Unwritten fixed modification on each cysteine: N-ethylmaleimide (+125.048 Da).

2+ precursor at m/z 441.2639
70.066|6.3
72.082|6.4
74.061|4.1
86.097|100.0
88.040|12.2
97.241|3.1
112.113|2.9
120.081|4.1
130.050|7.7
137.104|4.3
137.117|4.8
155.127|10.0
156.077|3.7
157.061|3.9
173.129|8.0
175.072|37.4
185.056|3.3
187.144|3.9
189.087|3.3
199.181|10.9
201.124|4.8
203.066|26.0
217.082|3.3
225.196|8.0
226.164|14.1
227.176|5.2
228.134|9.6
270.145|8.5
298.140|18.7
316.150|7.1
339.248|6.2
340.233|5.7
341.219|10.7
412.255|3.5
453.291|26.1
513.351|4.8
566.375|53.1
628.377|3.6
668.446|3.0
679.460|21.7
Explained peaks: 86.097 immonium L/I, 88.040 a1, 137.117 y1-H2O, 155.127 y1, 173.129 internal SL-CO, 175.072 a2, 185.056 b2-H2O, 199.181 internal LI-CO, 201.124 internal SL, 203.066 b2, 226.164 y2, 227.176 internal LI, 228.134 internal IN, 298.140 b3-H2O, 316.150 b3, 339.248 y3, 340.233 y6^2+, 341.219 internal LIN, 412.255 internal INIA, 453.291 y4, 566.375 y5, 679.460 y6
Assignment: DSLINIAK(+8.01) (confidence 99%)
PTMs: a heavy SILAC label on K8
Precursor mass error: +2.6 ppm
Bonds covered: 6 of 7
Source protein: T-complex protein 1 subunit alpha (CCT1, P12613)
Protein positions: 149-156
Order not shown by the fragments: D1-S2

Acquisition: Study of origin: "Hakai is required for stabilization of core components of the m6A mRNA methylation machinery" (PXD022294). The analysed material came from Drosophila melanogaster. The sample was digested using trypsin. Note that the data were acquired on Q Exactive Plus with HCD fragmentation.